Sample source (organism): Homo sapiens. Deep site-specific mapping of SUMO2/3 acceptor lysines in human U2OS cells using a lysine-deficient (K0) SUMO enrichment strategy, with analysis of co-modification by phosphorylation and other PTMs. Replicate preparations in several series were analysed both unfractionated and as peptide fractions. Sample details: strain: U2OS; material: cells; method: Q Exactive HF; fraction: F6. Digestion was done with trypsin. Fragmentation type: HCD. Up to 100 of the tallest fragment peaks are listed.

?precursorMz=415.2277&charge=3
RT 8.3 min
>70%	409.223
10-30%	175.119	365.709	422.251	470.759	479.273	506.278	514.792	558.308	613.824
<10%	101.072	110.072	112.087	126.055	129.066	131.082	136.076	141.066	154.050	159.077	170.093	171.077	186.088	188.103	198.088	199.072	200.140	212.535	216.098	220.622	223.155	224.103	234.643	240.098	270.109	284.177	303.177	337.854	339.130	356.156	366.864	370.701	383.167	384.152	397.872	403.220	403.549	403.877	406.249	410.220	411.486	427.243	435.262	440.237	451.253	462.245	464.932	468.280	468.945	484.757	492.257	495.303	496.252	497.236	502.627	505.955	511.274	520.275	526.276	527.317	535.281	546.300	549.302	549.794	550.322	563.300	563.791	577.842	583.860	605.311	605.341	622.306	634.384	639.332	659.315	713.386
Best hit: QSANLYVHRR 0.99
Mods: none
Monoisotopic mass: 1242.6582 Da
Explained intensity: 69%
Order not shown by the fragments: H8-R9
Interpreted peaks: 101.07 = a1, 110.07 = imm. H, 112.09 = imm. R-NH3, 131.08 = internal SA-CO, 136.08 = imm. Y, 141.07 = internal SA-H2O, 159.08 = internal SA, 175.12 = y1, 186.09 = internal AN, 188.10 = a2, 198.09 = b2-H2O, 199.07 = b2-NH3, 216.10 = b2, 234.64 = y3++, 270.11 = b3-NH3, 284.18 = y4++, 365.71 = y5++, 383.17 = b4-H2O, 384.15 = b4-NH3, 409.22 = prec-H2O+++, 422.25 = y6++, 451.25 = y3-NH3, 468.28 = y3, 470.76 = y7-NH3++, 479.27 = y7++, 496.25 = b5-H2O, 497.24 = b5-NH3, 506.28 = y8-NH3++, 514.79 = y8++, 526.28 = b9-H2O++, 535.28 = b9++, 549.30 = y9-H2O++, 549.79 = y9-NH3++, 550.32 = y4-NH3, 558.31 = y9++, 659.32 = b6-H2O, 713.39 = y5-NH3